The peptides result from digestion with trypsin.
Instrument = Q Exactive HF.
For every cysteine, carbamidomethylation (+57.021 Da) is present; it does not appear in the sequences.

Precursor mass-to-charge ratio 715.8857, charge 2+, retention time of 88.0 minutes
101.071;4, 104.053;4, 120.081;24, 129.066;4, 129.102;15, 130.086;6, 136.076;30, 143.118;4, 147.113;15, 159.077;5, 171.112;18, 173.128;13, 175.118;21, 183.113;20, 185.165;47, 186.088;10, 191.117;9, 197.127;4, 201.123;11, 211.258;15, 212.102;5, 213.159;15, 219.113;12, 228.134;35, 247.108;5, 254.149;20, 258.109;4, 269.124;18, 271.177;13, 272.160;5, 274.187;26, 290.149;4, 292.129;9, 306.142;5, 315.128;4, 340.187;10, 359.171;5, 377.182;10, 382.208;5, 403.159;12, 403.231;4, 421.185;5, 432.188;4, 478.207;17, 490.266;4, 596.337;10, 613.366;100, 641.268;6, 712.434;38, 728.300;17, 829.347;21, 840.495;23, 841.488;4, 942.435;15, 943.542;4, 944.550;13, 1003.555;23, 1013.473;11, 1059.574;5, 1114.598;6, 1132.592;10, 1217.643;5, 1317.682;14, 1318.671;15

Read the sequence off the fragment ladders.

The precursor ion (m/z 715.8857, charge 2+) has a neutral mass of 1429.757 Da.

y ions in order from the C-terminus, measured from water plus a proton (19.018):
y1 175.118: +156.100 = R
y2 274.187: +99.069 = V
y3 403.231: +129.044 = E
y5 613.366: +210.135 = maybe L/I + P; order not shown
y6 712.434: +99.068 = V
y7 840.495: +128.061 = Q
y8 1003.555: +163.060 = Y
y9 1132.592: +129.037 = tentatively E
y(n) 1317.682: +185.090 = maybe A + N, or G + Q; order not shown
How far from the last y ion to MH+? 113.08 = L/I

b series, read from the N-terminus, starting from a proton (1.007):
b2 171.112: +170.105 = maybe A + V, or G + L/I; order not shown
b3 228.134: +57.022 = G

The complement of y 1317.682 lies 57.02 from b 171.112: G
The complement of y 1132.592 lies 71.05 from b 228.134: A

Result: LGGA[gap 129.037]YQV[gap 210.135]EVR, incomplete where a mass is shown. L stands for leucine or isoleucine, which have the same mass.

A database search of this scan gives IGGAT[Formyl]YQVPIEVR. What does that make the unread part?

129.037 Da is T[Formyl], whose residues add up to 129.043.
210.135 Da is PI, whose residues add up to 210.137.
Total: 1429.757 Da calculated, 1429.757 Da from the precursor.

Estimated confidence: 0.90
Ions assigned:
y1	175.12
y2	274.19
y3	403.23
y5	613.37
y6	712.43
y7	840.50
y8	1003.56
y9	1132.59
y12	1317.68
b2	171.11
b3	228.13
y5-NH3	596.34
y9-H2O	1114.60
a2	143.12
internal GA	129.07
internal GGA	186.09
internal VP	197.13
internal GAT[Formyl]	258.11
internal YQ	292.13
internal GGAT[Formyl]	315.13
internal PIE	340.19
imm. Q	101.07
imm. Y	136.08